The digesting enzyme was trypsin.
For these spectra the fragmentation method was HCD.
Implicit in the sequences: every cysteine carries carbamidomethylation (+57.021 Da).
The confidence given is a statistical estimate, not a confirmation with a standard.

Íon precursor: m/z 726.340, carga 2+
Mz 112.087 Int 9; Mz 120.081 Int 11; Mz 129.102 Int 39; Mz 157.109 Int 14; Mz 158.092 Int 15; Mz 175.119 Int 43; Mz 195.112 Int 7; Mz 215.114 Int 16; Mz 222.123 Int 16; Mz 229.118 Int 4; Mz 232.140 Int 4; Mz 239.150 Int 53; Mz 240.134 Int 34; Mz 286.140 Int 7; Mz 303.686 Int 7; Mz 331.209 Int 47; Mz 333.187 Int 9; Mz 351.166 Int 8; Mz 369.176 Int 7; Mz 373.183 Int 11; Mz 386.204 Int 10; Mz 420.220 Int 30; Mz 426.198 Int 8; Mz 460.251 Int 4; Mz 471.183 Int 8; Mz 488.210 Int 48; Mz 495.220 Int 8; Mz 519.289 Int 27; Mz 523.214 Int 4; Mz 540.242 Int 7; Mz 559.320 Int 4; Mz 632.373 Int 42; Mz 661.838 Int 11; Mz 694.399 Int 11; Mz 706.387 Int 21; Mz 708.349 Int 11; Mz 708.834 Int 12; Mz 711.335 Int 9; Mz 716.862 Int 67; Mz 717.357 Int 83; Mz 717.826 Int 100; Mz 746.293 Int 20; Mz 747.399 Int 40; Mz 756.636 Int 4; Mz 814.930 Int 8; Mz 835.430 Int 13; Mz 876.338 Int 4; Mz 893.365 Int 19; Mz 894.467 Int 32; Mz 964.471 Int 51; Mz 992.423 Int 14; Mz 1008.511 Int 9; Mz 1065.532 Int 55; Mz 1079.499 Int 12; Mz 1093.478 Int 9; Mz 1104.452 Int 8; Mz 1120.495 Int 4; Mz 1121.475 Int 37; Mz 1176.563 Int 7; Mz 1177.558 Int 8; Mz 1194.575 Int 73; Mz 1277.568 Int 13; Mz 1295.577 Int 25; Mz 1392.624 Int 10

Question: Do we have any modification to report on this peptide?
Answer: Yes; deamidation on N4.

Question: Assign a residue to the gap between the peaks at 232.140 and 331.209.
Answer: gap=99.069; residue=valine (V); residue mass=99.068

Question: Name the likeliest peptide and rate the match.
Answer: RSEN[+0.9840]EEFVEVGR
Reliability: 99%

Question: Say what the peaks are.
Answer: 175.119 y_1 +R, 232.140 y_2 +G, 331.209 y_3 +V, 460.251 y_4 +E, 559.320 y_5 +V, 706.387 y_6 +F, 835.430 y_7 +E, 964.471 y_8 +E, 1079.499 y_9 +N[+0.9840], 1295.577 y_11 +SE, 373.183 b_3 +RSE, 488.210 b_4 +N[+0.9840], 746.293 b_6 +EE, 893.365 b_7 +F, 992.423 b_8 +V, 1121.475 b_9 +E, 1277.568 b_11 +VG, 157.109 y_1-H2O, 158.092 y_1-NH3, 215.114 y_2-NH3, 471.183 b_4-NH3, 876.338 b_7-NH3, 1104.452 b_9-NH3, 1093.478 a_9, 717.826 prec-NH3^2, 229.118 internal-VE, 286.140 internal-EVG, 112.087 Imm-R-NH3, 120.081 Imm-F

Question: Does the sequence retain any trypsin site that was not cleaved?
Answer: The peptide has 1, after R1.

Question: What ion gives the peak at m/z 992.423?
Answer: The ion at m/z 992.423 is b_8, corresponding to the first 8 residues (RSENEEFV), charge 1+.

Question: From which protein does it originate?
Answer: cAMP-dependent protein kinase type I-alpha regulatory subunit (prkar1aa, Q5I0F6, Danio rerio), residues 304 to 315 (shared; other genes: 2).

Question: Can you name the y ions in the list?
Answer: y1, y2, y3, y4, y5, y6, y7, y8, y9 and y11.